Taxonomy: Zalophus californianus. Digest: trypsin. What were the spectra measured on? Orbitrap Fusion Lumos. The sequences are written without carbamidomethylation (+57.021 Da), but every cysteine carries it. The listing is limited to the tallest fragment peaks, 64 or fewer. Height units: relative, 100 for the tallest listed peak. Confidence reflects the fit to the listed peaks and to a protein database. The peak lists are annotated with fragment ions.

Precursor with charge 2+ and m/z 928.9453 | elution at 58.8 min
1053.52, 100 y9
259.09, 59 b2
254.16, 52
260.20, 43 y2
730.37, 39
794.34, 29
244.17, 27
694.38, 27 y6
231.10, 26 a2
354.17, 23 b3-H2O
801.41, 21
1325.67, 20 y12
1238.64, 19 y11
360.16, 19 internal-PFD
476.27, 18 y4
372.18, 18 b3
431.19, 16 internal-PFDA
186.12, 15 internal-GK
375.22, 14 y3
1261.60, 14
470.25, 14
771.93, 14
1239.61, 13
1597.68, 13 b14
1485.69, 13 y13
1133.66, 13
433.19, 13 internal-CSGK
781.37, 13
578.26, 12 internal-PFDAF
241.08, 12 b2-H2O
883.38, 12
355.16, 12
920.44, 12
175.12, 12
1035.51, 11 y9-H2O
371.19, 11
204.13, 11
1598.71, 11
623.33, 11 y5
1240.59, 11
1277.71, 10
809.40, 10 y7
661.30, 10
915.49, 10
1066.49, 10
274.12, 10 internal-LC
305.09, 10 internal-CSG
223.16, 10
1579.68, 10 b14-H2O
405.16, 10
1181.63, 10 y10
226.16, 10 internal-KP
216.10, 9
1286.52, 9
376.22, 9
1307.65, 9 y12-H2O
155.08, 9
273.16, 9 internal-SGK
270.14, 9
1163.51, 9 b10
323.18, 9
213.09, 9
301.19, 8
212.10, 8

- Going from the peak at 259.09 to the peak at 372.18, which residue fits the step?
  The distance between the peaks is 113.09, which fits the residue mass of leucine or isoleucine (L/I), 113.08.

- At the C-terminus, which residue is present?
  Lysine, K.

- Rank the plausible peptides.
  EELCSGKPFDAFTDLK, firm

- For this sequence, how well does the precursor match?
  Error +5.3 ppm vs. calculated m/z 928.9404.